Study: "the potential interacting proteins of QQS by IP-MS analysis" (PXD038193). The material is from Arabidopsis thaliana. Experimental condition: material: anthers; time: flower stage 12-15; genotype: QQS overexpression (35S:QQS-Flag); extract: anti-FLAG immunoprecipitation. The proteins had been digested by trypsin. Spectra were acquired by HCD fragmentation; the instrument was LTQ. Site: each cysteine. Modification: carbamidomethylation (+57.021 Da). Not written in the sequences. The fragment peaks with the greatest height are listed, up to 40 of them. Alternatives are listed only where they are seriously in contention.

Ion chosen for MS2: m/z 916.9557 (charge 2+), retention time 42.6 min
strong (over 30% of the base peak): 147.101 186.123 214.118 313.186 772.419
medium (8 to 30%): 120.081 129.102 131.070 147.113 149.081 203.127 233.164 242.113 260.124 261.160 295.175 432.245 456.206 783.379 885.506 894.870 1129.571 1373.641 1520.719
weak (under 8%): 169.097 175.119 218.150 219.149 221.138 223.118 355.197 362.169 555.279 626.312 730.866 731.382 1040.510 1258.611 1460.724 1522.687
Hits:
#1 NVVFDEDEIPSGVDVAK 90%
PTMs: none
Formula: C80H125N19O30
Monoisotopic mass: 1831.8840 Da
Share of listed intensity explained: 68%
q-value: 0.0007
Protein: Plastocyanin major isoform, chloroplastic (DRT112, P42699)
Annotated peaks: 120.081 imm. F | 129.102 y_1-H2O | 147.113 y_1 | 186.123 a_2 | 214.118 b_2 | 218.150 y_2 | 242.113 int(PSG) | 295.175 b_3-H2O | 313.186 b_3 | 355.197 int(IPSG) | 362.169 int(VFD) | 432.245 y_4 | 456.206 int(PSGVD) | 555.279 int(PSGVDV) | 772.419 y_8 | 885.506 y_9 | 1129.571 y_11 | 1258.611 y_12 | 1373.641 y_13 | 1520.719 y_14